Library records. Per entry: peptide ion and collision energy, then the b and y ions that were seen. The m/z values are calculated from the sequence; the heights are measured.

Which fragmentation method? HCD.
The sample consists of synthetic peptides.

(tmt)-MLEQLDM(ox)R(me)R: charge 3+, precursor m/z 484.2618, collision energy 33
	173.121 (8) y2²⁺
	175.119 (23) y1
	246.639 (100) y3²⁺
	304.153 (4) y4²⁺
	360.695 (2) y5²⁺
	361.211 (22) b1
	424.724 (13) y6²⁺
	474.295 (44) b2
	492.271 (2) y3
	545.787 (3) y8²⁺
	603.337 (61) b3
	638.833 (9) b8²⁺
	731.396 (33) b4
	844.480 (5) b5
	959.507 (57) b6

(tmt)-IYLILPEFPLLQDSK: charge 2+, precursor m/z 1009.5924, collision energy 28
	147.113 (2) y1
	234.145 (18) y2
	343.254 (24) b1
	349.172 (13) y3
	477.230 (16) y4
	506.318 (15) b2
	590.314 (15) y5
	619.402 (28) b3
	703.398 (1) y6
	732.486 (53) b4
	800.451 (29) y7
	845.570 (100) b5
	947.520 (13) y8
	1071.665 (19) b7
	1173.615 (40) y10
	1218.734 (28) b8
	1286.699 (16) y11
	1399.783 (7) y12
	1428.870 (6) b10
	1512.867 (4) y13
	1541.954 (4) b11
	1675.931 (5) y14
	1785.040 (2) b13

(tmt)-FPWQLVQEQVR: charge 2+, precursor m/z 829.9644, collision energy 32
	175.119 (12) y1
	377.239 (82) b1
	402.246 (9) y3
	474.291 (3) b2
	531.289 (3) y4
	641.849 (9) y10²⁺
	659.347 (9) y5
	660.371 (6) b3
	758.416 (9) y6
	788.429 (12) b4
	871.500 (12) y7
	901.513 (12) b5
	999.558 (12) y8
	1000.582 (15) b6
	1128.640 (6) b7
	1185.637 (6) y9
	1257.683 (6) b8
	1282.690 (100) y10
	1385.741 (3) b9
	1484.810 (3) b10

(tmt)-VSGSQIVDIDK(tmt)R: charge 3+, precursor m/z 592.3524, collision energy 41
	175.119 (13) y1
	266.692 (100) y2²⁺
	324.206 (3) y3²⁺
	329.239 (13) b1
	380.748 (23) y4²⁺
	416.271 (6) b2
	438.261 (2) y5²⁺
	473.292 (7) b3
	487.795 (2) y6²⁺
	532.377 (17) y2
	544.337 (1) y7²⁺
	560.324 (12) b4
	608.367 (1) y8²⁺
	647.404 (2) y3
	651.883 (2) y9²⁺
	680.393 (3) y10²⁺
	688.383 (33) b5
	723.909 (13) y11²⁺
	760.488 (5) y4
	800.969 (4) b11²⁺
	801.467 (14) b6
	875.515 (6) y5
	900.535 (3) b7
	974.583 (6) y6
	1015.562 (14) b8
	1087.667 (3) y7
	1243.673 (6) b10
	1446.811 (2) y11

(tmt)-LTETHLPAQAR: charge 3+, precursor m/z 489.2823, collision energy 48
	175.119 (36) y1
	246.156 (7) y2
	271.656 (3) y5²⁺
	343.254 (46) b1
	374.215 (9) y3
	406.229 (2) b5²⁺
	444.302 (39) b2
	445.252 (20) y4
	542.305 (80) y5
	573.345 (100) b3
	655.389 (9) y6
	674.392 (42) b4

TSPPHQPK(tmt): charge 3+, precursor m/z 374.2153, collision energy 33
	189.087 (18) b2
	237.168 (9) y2²⁺
	369.727 (20) y4²⁺
	376.276 (33) y1
	418.253 (21) y5²⁺
	466.779 (51) y6²⁺
	473.328 (100) y2
	601.387 (10) y3
	738.446 (4) y4

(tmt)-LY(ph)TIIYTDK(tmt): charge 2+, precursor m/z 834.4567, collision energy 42
	343.254 (49) b1
	376.276 (100) y1
	491.303 (18) y2
	586.284 (34) b2
	592.350 (26) y3
	687.332 (42) b3
	755.414 (38) y4
	800.416 (38) b4
	868.498 (20) y5
	913.500 (25) b5
	981.582 (5) y6
	1076.563 (5) b6
	1082.630 (4) y7
	1292.638 (3) b8

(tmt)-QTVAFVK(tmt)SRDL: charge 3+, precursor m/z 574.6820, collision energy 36
	120.081 (56) immonium F
	132.102 (12) y1
	247.129 (14) y2
	358.229 (64) b1
	403.230 (8) y3
	424.264 (8) y5²⁺
	459.276 (56) b2
	473.798 (8) y6²⁺
	490.262 (19) y4
	547.332 (20) y7²⁺
	558.345 (61) b3
	582.851 (24) y8²⁺
	616.892 (86) b7²⁺
	629.382 (100) b4
	632.385 (22) y9²⁺
	660.408 (19) b8²⁺
	682.909 (86) y10²⁺
	776.450 (53) b5
	847.520 (14) y5
	946.588 (8) y6
	1093.657 (14) y7
	1164.694 (15) y8
	1364.810 (10) y10

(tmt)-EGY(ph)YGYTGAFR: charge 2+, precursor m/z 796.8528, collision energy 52
	175.119 (100) y1
	322.187 (12) y2
	359.213 (58) b1
	393.224 (7) y3
	416.234 (72) b2
	450.246 (17) y4
	551.294 (23) y5
	659.264 (53) b3
	714.357 (7) y6
	771.378 (4) y7
	822.327 (12) b4
	879.349 (19) b5
	934.442 (5) y8